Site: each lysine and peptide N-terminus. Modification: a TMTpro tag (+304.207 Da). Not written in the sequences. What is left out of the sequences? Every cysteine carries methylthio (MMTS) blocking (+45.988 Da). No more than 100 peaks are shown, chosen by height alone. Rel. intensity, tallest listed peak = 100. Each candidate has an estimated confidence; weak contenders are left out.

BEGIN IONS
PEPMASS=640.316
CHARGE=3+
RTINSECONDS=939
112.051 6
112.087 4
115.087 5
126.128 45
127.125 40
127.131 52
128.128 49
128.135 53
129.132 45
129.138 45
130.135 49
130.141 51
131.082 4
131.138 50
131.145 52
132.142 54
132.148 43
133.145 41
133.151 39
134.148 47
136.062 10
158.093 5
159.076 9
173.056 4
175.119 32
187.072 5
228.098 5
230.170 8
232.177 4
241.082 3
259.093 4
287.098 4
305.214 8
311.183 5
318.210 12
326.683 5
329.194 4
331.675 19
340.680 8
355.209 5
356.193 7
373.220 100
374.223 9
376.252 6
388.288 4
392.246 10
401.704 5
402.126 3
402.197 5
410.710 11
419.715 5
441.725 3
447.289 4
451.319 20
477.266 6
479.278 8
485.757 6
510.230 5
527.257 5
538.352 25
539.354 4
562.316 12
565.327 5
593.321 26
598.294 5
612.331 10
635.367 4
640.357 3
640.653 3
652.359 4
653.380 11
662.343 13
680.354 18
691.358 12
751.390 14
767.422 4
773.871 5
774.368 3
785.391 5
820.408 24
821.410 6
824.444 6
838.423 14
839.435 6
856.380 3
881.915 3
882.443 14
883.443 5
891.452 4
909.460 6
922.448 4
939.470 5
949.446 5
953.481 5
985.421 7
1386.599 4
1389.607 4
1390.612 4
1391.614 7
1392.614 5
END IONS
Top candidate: AADEEEAPGTRDPTR [confident, 99%]
Monoisotopic mass: 1917.9353 Da
Bonds covered: 8 of 14
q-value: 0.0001
From protein: Exosome complex component MTR3 (EXOSC6, Q5RKV6)
Position in protein: 21-35
Taxon: Homo sapiens
Precursor neutral mass: 1917.926 Da
Peptide ends: one end was not made by the enzyme
Order taken from the database: A7-D12, P13-T14
Assignments: 112.087 imm. R-NH3 | 126.128 tag reporter | 127.125 tag reporter | 127.131 tag reporter | 128.128 tag reporter | 128.135 tag reporter | 129.132 tag reporter | 129.138 tag reporter | 130.135 tag reporter | 130.141 tag reporter | 131.138 tag reporter | 131.145 tag reporter | 132.142 tag reporter | 132.148 tag reporter | 133.145 tag reporter | 133.151 tag reporter | 134.148 tag reporter | 158.093 y1-NH3 | 175.119 y1 | 305.214 intact tag | 355.209 y3-H2O | 356.193 y3-NH3 | 373.220 y3 | 374.223 y3 isotope | 376.252 b1 | 441.725 y8-NH3 2+ | 447.289 b2 | 485.757 y9 2+ | 527.257 int. PGTRD | 562.316 b3 | 691.358 b4 | 773.871 b12 2+ | 774.368 b12 2+ isotope | 785.391 y7-NH3 | 820.408 b5 | 821.410 b5 isotope | 882.443 y8-NH3 | 883.443 y8-NH3 isotope | 949.446 b6 | 953.481 y9-NH3

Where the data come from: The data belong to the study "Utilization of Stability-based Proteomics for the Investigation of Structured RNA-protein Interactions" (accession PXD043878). Organism(s): Homo sapiens. Sample details: strain: LNCaP; material: nuclear lysate. Proteins were cut into peptides with trypsin. The mass spectrometer used was Orbitrap Exploris 480, with HCD as the fragmentation method.